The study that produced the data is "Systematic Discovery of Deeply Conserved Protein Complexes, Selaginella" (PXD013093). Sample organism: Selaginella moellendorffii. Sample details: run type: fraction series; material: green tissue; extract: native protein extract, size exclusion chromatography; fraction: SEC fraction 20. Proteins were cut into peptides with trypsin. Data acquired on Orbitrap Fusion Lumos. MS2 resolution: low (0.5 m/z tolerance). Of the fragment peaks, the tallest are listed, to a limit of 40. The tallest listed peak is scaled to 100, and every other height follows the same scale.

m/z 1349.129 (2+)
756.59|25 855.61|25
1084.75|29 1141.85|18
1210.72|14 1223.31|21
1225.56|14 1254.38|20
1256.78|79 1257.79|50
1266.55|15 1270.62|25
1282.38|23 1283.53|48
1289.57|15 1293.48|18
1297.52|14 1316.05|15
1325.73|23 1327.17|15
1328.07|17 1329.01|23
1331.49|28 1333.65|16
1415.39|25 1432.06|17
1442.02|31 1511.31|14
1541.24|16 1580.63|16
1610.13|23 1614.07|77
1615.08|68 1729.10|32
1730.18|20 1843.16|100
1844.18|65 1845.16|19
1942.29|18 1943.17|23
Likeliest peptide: DDIELVAVNDPFISTDYMAYMFK
Est. probability: 90%
Alternatives: none
Molecular formula: C123H181N25O39S2
Theoretical neutral mass: 2696.2390 Da
Bond coverage: 6 of 22
Observed mass: 2696.243 Da
Order taken from the database: D1-A7, P11-F12, S14-K23
Assigned peaks: 1256.78: y(10)+, 1614.07: y(13)+, 1729.10: y(14)+, 1843.16: y(15)+, 1942.29: y(16)+, 756.59: b(7)+, 855.61: b(8)+, 1084.75: b(10)+, 1329.01: b(12)+, 1442.02: b(13)+, 1225.56: y(21)-H2O++, 1257.79: y(10)+ 13C, 1615.08: y(13)+ 13C, 1730.18: y(14)+ 13C, 1844.18: y(15)+ 13C, 1943.17: y(16)+ 13C